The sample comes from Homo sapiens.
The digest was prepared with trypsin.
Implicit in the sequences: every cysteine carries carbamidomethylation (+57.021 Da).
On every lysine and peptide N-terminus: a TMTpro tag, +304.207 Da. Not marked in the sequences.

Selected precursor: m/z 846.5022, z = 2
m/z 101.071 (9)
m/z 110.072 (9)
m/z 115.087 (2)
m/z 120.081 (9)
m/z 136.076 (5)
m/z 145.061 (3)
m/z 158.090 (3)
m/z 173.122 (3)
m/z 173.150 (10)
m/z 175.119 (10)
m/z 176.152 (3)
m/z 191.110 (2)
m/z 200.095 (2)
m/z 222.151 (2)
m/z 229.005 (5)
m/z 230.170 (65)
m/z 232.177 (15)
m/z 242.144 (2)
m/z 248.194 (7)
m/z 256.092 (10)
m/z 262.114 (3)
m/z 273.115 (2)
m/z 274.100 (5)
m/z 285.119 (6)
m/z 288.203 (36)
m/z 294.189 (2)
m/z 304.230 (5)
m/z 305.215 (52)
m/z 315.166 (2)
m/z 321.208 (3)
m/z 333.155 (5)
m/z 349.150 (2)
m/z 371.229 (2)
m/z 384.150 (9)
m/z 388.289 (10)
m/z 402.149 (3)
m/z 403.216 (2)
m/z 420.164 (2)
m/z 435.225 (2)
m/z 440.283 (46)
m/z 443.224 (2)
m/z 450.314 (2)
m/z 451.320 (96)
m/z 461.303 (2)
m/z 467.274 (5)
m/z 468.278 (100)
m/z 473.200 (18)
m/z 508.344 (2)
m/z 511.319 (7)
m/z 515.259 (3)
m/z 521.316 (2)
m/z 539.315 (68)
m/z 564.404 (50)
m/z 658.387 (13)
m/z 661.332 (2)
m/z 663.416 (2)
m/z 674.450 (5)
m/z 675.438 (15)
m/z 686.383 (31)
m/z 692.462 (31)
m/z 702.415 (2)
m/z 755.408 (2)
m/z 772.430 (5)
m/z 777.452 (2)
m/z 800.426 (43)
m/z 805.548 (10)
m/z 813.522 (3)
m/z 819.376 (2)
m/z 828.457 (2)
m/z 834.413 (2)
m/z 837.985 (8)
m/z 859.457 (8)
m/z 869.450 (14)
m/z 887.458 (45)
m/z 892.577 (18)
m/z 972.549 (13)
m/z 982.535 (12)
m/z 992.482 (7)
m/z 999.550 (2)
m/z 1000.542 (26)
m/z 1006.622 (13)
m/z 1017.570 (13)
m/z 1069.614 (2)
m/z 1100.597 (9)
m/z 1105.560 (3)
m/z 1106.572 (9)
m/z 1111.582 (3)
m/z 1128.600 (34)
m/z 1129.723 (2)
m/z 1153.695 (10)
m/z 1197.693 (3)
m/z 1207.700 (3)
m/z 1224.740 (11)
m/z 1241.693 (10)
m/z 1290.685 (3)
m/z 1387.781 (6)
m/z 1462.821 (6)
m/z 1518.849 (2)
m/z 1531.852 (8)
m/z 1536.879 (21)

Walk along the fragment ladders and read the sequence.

The precursor is at m/z 846.5022, its charge is 2+, and its neutral mass is 1690.990 Da.

y ions: C-terminus first, starting mass water plus a proton (19.018):
y1 451.320: +432.302 = K(+304.21)
y2 564.404: +113.084 = L/I
y3 692.462: +128.058 = Q
y4 805.548: +113.086 = L/I
y5 892.577: +87.029 = S
y6 1006.622: +114.045 = N
y7 1153.695: +147.073 = F
From: last y ion; to: whole peptide (MH+); difference: 538.30 = tentatively A + Y, or F + S, or H + P, after taking off the terminal +304.21, order unknown

b series, read from the N-terminus, beginning at a proton (1.007):
b1 468.278: +467.271 = Y with the terminal +304.21
b2 539.315: +71.037 = A
b3 686.383: +147.068 = F
b4 800.426: +114.043 = N
b5 887.458: +87.032 = S
b6 1000.542: +113.084 = L/I
b7 1128.600: +128.058 = Q
b8 1241.693: +113.093 = L/I
MH+ minus water minus the last b ion: 432.29 = K(+304.21)

So the match is YAFNSLQLK, and its mass works out to 1690.990 Da. The mass differences alone cannot distinguish L from I.

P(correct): 99%
Peak annotations: [(451.32, "y1"), (564.40, "y2"), (692.46, "y3"), (805.55, "y4"), (892.58, "y5"), (1006.62, "y6"), (1153.70, "y7"), (468.28, "b1"), (539.32, "b2"), (686.38, "b3"), (800.43, "b4"), (887.46, "b5"), (1000.54, "b6"), (1128.60, "b7"), (1241.69, "b8"), (674.45, "y3-H2O"), (675.44, "y3-NH3"), (1207.70, "y8-NH3"), (869.45, "b5-H2O"), (982.54, "b6-H2O"), (1111.58, "b7-NH3"), (440.28, "a1"), (511.32, "a2"), (658.39, "a3"), (772.43, "a4"), (972.55, "a6"), (837.99, "prec-NH3^2+"), (315.17, "int NSL"), (333.16, "int AFN"), (349.15, "int FNS"), (443.22, "int NSLQ"), (101.07, "immonium Q"), (120.08, "immonium F"), (136.08, "immonium Y"), (305.22, "intact tag")]